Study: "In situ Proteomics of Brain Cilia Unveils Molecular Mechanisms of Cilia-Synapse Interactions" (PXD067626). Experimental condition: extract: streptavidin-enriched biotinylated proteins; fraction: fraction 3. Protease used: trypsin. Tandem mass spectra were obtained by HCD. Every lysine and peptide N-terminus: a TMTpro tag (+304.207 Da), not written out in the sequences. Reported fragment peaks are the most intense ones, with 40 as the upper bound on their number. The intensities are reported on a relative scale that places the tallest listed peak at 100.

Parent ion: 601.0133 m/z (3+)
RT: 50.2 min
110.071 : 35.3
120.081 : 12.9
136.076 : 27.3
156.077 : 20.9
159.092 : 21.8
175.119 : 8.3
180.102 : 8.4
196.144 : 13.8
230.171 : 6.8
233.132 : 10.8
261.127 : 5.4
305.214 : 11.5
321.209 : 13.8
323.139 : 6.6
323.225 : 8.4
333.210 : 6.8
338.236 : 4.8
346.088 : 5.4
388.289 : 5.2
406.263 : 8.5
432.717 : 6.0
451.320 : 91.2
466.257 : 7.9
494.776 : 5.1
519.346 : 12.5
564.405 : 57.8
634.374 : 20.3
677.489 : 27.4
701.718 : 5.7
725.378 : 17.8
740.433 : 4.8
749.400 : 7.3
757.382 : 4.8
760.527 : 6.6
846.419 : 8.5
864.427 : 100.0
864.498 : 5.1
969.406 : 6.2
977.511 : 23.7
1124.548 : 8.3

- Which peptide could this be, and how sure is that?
  TLDN(+0.98)DIM(+15.99)LIK
Match confidence: near certain
Runners-up: -

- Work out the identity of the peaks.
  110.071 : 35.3 n/a
120.081 : 12.9 n/a
136.076 : 27.3 n/a
156.077 : 20.9 n/a
159.092 : 21.8 n/a
175.119 : 8.3 n/a
180.102 : 8.4 n/a
196.144 : 13.8 n/a
230.171 : 6.8 n/a
233.132 : 10.8 IM(+15.99)-CO internal
261.127 : 5.4 IM(+15.99) internal
305.214 : 11.5 cleaved tag
321.209 : 13.8 n/a
323.139 : 6.6 n/a
323.225 : 8.4 n/a
333.210 : 6.8 n/a
338.236 : 4.8 n/a
346.088 : 5.4 DN(+0.98)D internal
388.289 : 5.2 n/a
406.263 : 8.5 b1
432.717 : 6.0 n/a
451.320 : 91.2 y1
466.257 : 7.9 n/a
494.776 : 5.1 n/a
519.346 : 12.5 b2
564.405 : 57.8 y2
634.374 : 20.3 b3
677.489 : 27.4 y3
701.718 : 5.7 n/a
725.378 : 17.8 n/a
740.433 : 4.8 n/a
749.400 : 7.3 b4
757.382 : 4.8 n/a
760.527 : 6.6 y4-CH4SO
846.419 : 8.5 b5-H2O
864.427 : 100.0 b5
864.498 : 5.1 n/a
969.406 : 6.2 n/a
977.511 : 23.7 b6
1124.548 : 8.3 b7